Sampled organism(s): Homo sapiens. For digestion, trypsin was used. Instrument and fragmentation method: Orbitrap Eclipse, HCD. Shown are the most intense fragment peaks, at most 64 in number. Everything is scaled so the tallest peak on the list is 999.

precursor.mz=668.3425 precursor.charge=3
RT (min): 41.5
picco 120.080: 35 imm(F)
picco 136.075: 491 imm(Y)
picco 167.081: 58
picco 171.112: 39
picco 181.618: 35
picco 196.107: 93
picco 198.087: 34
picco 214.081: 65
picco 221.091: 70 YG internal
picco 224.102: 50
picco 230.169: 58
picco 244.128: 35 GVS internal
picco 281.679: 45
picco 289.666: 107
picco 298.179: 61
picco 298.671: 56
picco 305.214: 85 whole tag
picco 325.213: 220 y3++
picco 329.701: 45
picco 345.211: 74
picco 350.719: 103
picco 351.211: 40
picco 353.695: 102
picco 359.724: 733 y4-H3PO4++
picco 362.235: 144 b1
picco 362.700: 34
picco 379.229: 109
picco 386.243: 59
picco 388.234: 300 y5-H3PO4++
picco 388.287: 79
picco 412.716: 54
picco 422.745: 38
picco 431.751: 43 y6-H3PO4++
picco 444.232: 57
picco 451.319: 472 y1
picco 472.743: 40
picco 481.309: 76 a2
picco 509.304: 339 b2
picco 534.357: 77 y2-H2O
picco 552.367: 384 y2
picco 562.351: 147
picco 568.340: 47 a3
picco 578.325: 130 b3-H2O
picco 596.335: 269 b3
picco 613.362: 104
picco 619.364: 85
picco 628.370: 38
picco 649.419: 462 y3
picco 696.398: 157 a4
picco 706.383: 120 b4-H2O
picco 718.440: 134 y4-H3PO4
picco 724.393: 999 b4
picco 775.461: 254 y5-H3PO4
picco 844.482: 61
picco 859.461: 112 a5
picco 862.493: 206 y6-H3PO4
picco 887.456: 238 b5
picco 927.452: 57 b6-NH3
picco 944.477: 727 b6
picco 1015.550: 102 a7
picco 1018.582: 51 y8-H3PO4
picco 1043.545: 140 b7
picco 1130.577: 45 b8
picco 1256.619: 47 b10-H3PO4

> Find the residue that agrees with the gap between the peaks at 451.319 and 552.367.
The separation is 101.048, consistent with threonine (T) at residue mass 101.048.

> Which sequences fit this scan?
[+304.2071]-GFSQYGVSGS[+79.9663]PTK[+304.2071]
Posterior probability: 0.99

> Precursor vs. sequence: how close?
With a calculated m/z of 668.3425, the error comes to -0.1 ppm.

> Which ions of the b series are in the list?
b1, b2, b3, b4, b5, b6, b7 and b8.